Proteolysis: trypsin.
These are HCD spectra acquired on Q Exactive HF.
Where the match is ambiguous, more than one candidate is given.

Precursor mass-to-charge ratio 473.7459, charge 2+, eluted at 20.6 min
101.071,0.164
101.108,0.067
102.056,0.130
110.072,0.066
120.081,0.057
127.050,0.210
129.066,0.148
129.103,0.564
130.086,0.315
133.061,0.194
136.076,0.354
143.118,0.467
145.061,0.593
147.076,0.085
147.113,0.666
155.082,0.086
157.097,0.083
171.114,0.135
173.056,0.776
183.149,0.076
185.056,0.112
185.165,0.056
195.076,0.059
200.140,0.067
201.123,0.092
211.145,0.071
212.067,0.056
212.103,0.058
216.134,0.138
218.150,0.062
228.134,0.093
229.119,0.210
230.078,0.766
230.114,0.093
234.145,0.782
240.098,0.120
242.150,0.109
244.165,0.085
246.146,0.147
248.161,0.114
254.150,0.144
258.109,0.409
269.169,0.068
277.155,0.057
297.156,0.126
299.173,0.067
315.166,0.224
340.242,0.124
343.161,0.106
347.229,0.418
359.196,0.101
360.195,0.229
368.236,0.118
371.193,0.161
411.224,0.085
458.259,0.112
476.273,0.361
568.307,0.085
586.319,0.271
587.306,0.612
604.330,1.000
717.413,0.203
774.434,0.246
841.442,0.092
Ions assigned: 147.113 -> y1 +K; 234.145 -> y2 +S; 347.229 -> y3 +L; 476.273 -> y4 +E; 604.330 -> y5 +Q; 717.413 -> y6 +I; 774.434 -> y7 +G; 173.056 -> b2 +DG; 230.078 -> b3 +G; 343.161 -> b4 +I; 129.103 -> y1-H2O; 130.086 -> y1-NH3; 216.134 -> y2-H2O; 458.259 -> y4-H2O; 586.319 -> y5-H2O; 587.306 -> y5-NH3; 212.067 -> b3-H2O; 145.061 -> a2; 315.166 -> a4; 143.118 -> int(GI-CO); 171.114 -> int(GI); 201.123 -> int(LS); 228.134 -> int(GGI); 230.114 -> int(QE-CO); 240.098 -> int(QE-H2O); 242.150 -> int(IQ); 258.109 -> int(QE); 299.173 -> int(GIQ); 371.193 -> int(IQE); 101.071 -> imm. Q; 101.108 -> imm. K; 102.056 -> imm. E
Putative peptide: DGGIQELSK (confidence 99%)
Modified residues: none; Formula: C39H67N11O16; Calculated mass: 945.4767 Da; Backbone bonds with an ion: 7 of 8; Order taken from the database: D1-G2